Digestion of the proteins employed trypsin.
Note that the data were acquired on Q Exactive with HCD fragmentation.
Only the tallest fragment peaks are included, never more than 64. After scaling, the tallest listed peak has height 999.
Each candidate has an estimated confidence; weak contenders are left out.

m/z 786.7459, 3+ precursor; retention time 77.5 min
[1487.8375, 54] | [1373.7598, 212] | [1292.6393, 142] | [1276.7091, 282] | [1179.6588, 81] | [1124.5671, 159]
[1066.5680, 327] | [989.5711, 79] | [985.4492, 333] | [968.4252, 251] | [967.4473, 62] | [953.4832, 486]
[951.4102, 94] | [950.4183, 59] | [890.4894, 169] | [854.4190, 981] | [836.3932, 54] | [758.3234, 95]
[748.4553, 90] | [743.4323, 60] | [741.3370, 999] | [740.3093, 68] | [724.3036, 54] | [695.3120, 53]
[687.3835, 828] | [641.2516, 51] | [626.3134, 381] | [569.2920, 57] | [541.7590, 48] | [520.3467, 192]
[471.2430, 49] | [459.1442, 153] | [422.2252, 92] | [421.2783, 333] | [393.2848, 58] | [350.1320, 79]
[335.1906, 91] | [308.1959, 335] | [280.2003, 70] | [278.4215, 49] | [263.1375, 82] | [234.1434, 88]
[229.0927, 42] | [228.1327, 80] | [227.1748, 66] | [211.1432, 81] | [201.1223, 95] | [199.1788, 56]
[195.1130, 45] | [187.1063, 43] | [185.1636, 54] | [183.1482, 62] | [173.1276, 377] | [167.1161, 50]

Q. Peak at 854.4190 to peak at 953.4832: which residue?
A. Observed 99.0642, residue mass 99.0684, matched to valine (V).

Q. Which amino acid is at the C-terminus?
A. K, that is, lysine.

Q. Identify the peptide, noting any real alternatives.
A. SLNNDDVLNPPLLVLN(+0.98)GFSTSK
Est. probability: 0.99

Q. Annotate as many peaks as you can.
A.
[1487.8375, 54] ? | [1373.7598, 212] y13 | [1292.6393, 142] b12 | [1276.7091, 282] y12 | [1179.6588, 81] y11 | [1124.5671, 159] ?
[1066.5680, 327] y10 | [989.5711, 79] ? | [985.4492, 333] b9 | [968.4252, 251] b9-NH3 | [967.4473, 62] b9-H2O | [953.4832, 486] y9
[951.4102, 94] ? | [950.4183, 59] ? | [890.4894, 169] ? | [854.4190, 981] y8 | [836.3932, 54] ? | [758.3234, 95] b7
[748.4553, 90] ? | [743.4323, 60] ? | [741.3370, 999] y7 | [740.3093, 68] b7-H2O | [724.3036, 54] y7-NH3 | [695.3120, 53] ?
[687.3835, 828] y13++ | [641.2516, 51] b6-H2O | [626.3134, 381] y6 | [569.2920, 57] y5 | [541.7590, 48] ? | [520.3467, 192] internal PPLLV
[471.2430, 49] ? | [459.1442, 153] internal NNDD | [422.2252, 92] y4 | [421.2783, 333] internal PPLL | [393.2848, 58] ? | [350.1320, 79] ?
[335.1906, 91] y3 | [308.1959, 335] internal PPL | [280.2003, 70] ? | [278.4215, 49] ? | [263.1375, 82] ? | [234.1434, 88] y2
[229.0927, 42] internal NN | [228.1327, 80] internal LN | [227.1748, 66] internal LL | [211.1432, 81] internal PL | [201.1223, 95] b2 | [199.1788, 56] internal LL-CO
[195.1130, 45] internal PP | [187.1063, 43] ? | [185.1636, 54] ? | [183.1482, 62] internal PL-CO | [173.1276, 377] a2 | [167.1161, 50] internal PP-CO

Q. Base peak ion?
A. m/z 741.3370 is assigned as y7, that is, the last 7 residues (NGFSTSK), charge 1+.

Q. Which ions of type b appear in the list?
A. b2, b7, b9 and b12.

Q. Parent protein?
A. Ribosome biogenesis protein SSF1 (SSF1, P38789), residues 129 to 150; number of other genes with the same peptide: 1.